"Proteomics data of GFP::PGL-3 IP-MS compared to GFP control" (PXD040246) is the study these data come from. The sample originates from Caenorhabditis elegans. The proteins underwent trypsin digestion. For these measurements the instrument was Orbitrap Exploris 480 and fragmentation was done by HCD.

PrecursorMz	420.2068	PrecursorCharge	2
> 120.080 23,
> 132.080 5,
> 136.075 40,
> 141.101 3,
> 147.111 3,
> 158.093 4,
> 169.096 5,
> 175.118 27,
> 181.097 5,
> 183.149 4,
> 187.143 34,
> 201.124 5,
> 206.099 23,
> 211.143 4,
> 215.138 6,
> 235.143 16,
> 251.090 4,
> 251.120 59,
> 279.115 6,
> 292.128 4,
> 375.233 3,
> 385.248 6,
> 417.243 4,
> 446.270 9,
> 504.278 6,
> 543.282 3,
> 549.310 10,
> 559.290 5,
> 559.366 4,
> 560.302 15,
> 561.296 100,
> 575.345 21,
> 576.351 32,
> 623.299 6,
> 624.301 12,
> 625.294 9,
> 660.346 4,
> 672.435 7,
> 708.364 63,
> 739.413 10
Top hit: MFGSLER
Chance of being right: 98%
Also possible: none
Molecular formula: C36H58N10O11S
Theoretical neutral mass: 838.4007 Da
Mass error: -2.0 ppm
Matched intensity: 50%
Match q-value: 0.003
Organism: Caenorhabditis elegans
Measured neutral mass: 838.399 Da
Residues whose order the peaks leave open: L5-E6
Interpreted peaks: y1 175.118 | y3 417.243 | y4 504.278 | y5 561.296 | y6 708.364 | b2 279.115 | y1-NH3 158.093 | y5-H2O 543.282 | a2 251.120 | SL internal 201.124 | FGS internal 292.128 | imm. F 120.080